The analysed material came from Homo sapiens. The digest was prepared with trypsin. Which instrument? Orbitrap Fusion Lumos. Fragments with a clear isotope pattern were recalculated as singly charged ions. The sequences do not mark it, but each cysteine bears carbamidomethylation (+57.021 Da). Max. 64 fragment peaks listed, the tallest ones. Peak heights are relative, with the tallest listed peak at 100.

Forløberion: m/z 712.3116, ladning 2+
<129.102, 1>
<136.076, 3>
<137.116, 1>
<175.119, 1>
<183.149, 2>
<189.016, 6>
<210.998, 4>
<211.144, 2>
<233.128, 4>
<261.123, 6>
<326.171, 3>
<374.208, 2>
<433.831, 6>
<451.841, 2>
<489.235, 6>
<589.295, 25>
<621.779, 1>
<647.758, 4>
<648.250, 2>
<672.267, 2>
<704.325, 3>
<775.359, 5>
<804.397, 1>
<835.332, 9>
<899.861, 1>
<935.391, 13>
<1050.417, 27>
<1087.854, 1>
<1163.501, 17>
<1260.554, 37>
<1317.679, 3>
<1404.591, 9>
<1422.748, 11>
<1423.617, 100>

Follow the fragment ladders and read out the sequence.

Precursor at m/z 712.3116 and 2+, hence neutral mass 1422.609 Da.

y series, C-terminal residue first, counted from water plus a proton (19.018):
y1 175.119: +156.101 = R
y? 589.295: +414.176 = a stretch that the mass alone does not identify
y? 704.325: +115.030 = D
y? 775.359: +71.034 = A
y? 935.391: +160.032 = C(+57.02)
y? 1050.417: +115.026 = maybe D
y? 1163.501: +113.084 = L/I
y? 1260.554: +97.053 = P
Subtract the last y ion from the whole peptide (MH+): 163.06 = Y

Here is the b series, read from the N-terminus and starting from a proton (1.007):
b2 261.123: +260.116 = possibly L/I + M(+15.99), or P + Y (order not shown)
b3 374.208: +113.085 = L/I
b4 489.235: +115.027 = maybe D
b? 835.332: +346.097 = possibly C(+57.02) + W (order not shown)

Sequence with mass gaps: YPL<gap 115.027>CAD<gap 414.176>R. L is written for L/I.

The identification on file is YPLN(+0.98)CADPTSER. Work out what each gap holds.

- N(+0.98): calculated 115.027, observed 115.027
- PTSE: calculated 414.175, observed 414.176
Calculated mass 1422.609 Da; observed 1422.609 Da.

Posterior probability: 0.99
Identified fragments:
y1 175.119
y5 589.295
y6 704.325
y7 775.359
y8 935.391
y9 1050.417
y10 1163.501
y11 1260.554
b2 261.123
b3 374.208
b4 489.235
b7 835.332
y11-H2O²⁺ 621.779
a2 233.128
p 1423.617
int PL-CO 183.149
int PL 211.144
int PLN(+0.98) 326.171
int PLN(+0.98)CAD 672.267
Y immonium 136.076